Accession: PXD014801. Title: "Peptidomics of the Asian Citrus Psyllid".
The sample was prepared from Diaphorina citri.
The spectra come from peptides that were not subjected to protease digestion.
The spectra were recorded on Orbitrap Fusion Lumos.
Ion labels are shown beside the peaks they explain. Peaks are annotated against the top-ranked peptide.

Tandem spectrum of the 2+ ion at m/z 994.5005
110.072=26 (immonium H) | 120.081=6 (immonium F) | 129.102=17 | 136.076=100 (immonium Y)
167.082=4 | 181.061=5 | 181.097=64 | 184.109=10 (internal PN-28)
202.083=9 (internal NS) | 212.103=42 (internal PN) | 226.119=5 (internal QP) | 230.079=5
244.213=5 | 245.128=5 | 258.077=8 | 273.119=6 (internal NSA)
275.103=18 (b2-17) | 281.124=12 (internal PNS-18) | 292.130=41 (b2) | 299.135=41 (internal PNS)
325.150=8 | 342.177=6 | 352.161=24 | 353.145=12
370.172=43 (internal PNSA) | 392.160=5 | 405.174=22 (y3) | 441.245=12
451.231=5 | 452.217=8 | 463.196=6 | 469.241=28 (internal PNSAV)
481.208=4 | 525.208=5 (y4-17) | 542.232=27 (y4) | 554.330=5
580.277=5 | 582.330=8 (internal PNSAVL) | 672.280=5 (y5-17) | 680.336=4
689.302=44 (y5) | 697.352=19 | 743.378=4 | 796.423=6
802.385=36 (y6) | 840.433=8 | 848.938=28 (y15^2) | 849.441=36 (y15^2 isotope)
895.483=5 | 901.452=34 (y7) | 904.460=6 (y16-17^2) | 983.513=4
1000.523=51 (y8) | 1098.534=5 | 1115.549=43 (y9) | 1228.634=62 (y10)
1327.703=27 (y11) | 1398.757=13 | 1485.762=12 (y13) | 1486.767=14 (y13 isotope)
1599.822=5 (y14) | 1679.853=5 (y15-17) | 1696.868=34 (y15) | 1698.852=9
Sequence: YQPNSAVLDVVIFHRDD
Match confidence: confident
Other contenders: none
Modified residues: none
Precursor error: +3.3 ppm
Matched intensity: 75%
Backbone bonds with an ion: 12 of 16
Taxon: Diaphorina citri
Measured neutral mass: 1986.986 Da